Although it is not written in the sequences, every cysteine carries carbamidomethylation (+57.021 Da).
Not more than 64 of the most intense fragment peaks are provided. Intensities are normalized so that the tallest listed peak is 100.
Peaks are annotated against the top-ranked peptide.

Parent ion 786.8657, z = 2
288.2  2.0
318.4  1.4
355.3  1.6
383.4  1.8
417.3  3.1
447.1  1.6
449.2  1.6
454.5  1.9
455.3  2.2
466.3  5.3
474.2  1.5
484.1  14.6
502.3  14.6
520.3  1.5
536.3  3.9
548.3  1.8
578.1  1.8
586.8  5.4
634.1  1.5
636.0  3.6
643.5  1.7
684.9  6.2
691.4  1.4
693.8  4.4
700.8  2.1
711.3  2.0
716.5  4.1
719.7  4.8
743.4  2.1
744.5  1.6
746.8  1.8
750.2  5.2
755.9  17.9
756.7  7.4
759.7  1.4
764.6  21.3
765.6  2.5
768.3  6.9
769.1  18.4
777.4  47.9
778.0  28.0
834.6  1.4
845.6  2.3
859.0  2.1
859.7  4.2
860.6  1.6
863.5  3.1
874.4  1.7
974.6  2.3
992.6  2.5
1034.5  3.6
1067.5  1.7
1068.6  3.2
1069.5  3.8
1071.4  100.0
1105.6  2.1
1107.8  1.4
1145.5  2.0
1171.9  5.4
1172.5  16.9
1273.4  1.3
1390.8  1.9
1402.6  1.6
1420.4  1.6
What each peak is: y5 = 716.5; y6 = 845.6; y7 = 974.6; y8 = 1071.4; y8^2 = 536.3; y9 = 1172.5; y9^2 = 586.8; y11^2 = 693.8; b5 = 502.3; y11-H2O^2 = 684.9; b5-H2O = 484.1; prec-H2O^2 = 777.4
Peptide matches:
- ADTLTPEECQQFK(+6) - 0.99
Modifications: a heavy SILAC label on K13 | Chemical formula: C60[13C]6H103N17O25S | Calculated monoisotopic mass: 1571.7233 Da | Error: -4.1 ppm | Backbone bonds with an ion: 6 of 12 | Source protein: Septin-7 (Septin7, O55131) | Position in protein: 195-207 | Taxon: Mus musculus | Precursor neutral mass: 1571.717 Da | Residues whose order the peaks leave open: A1-D2, T3-L4, C9-K13

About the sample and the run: The biological material was derived from Mus musculus. Sample conditions: strain: TtT/GF; material: cultured cells; silac mix: vehicle (light) and TGFβ (heavy); fraction: fraction 2. The proteins underwent trypsin digestion. Instrument for these spectra: LTQ Orbitrap. Fragment tolerance: 0.5 m/z.